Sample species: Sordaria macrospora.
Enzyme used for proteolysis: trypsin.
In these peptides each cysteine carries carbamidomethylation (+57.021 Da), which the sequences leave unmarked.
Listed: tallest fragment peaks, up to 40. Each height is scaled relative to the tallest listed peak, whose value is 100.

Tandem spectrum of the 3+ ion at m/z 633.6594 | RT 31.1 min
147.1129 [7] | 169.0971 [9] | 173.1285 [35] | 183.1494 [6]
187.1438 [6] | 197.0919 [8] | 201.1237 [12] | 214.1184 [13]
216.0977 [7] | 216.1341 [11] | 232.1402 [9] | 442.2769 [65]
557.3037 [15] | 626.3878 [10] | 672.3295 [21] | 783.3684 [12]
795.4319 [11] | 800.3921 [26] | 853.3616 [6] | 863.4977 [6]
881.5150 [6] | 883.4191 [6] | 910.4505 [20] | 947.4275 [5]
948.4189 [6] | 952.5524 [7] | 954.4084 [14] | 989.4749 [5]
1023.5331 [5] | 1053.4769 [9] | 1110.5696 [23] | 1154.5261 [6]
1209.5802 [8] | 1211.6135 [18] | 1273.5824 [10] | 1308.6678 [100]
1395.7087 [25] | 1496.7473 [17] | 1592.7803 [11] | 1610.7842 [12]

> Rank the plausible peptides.
1. TVSKPIPASAM(ox)QDDPLGR, 0.99

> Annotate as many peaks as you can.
{"a2": 173.1285, "b2": 201.1237, "y2": 232.1402, "y4": 442.2769, "y5": 557.3037, "b6": 626.3878, "y6": 672.3295, "y7-NH3": 783.3684, "y7": 800.3921, "b9-H2O": 863.4977, "b9": 881.5150, "y8": 947.4275, "b10": 952.5524, "y12-CH4SO": 1209.5802, "y12": 1273.5824}
Further peaks fit a co-eluting peptide: ITVTDM(ox)DSIEK (2+), giving y1 147.1129, y7 853.3616, y8 954.4084, y9 1053.4769, y10 1154.5261